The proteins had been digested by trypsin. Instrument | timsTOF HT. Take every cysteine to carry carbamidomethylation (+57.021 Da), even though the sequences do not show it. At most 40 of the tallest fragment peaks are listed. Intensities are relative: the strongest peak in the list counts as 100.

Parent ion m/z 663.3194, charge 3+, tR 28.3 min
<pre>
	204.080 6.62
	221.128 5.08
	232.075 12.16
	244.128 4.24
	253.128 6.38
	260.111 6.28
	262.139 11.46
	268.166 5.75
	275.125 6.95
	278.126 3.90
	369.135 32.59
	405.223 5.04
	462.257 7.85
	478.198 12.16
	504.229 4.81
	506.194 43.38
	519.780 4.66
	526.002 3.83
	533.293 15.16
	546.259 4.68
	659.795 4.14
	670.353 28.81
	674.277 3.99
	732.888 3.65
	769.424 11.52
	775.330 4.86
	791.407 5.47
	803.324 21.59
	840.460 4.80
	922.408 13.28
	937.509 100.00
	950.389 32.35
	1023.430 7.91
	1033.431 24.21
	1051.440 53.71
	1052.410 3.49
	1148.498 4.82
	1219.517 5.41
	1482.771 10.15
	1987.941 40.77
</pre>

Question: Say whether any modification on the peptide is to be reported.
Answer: No, there is none to report.

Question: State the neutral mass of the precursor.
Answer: Taking the proton mass 1.00728 off the m/z and then multiplying by 3 gives 1986.936 Da.

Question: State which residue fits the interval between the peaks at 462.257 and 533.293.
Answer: Delta = 71.036; match: alanine (A) (residue mass 71.037).

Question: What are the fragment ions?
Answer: [(262.139, "y2"), (462.257, "y4"), (533.293, "y5"), (670.353, "y6"), (769.424, "y7"), (840.460, "y8"), (937.509, "y9"), (519.780, "y10(2+)"), (1482.771, "y14"), (232.075, "b2"), (369.135, "b3"), (506.194, "b4"), (674.277, "b6"), (803.324, "b7"), (950.389, "b8"), (1051.440, "b9"), (1148.498, "b10"), (1219.517, "b11"), (659.795, "b12(2+)"), (244.128, "y2-H2O"), (732.888, "y14-H2O(2+)"), (1033.431, "b9-H2O"), (204.080, "a2"), (478.198, "a4"), (775.330, "a7"), (1987.941, "prec"), (268.166, "int(PAV)"), (275.125, "int(HH)"), (405.223, "int(PAVH)"), (546.259, "int(PAEFT)")]

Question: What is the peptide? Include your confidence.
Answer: ACHHPAEFTPAVHASLDK
Match confidence: secure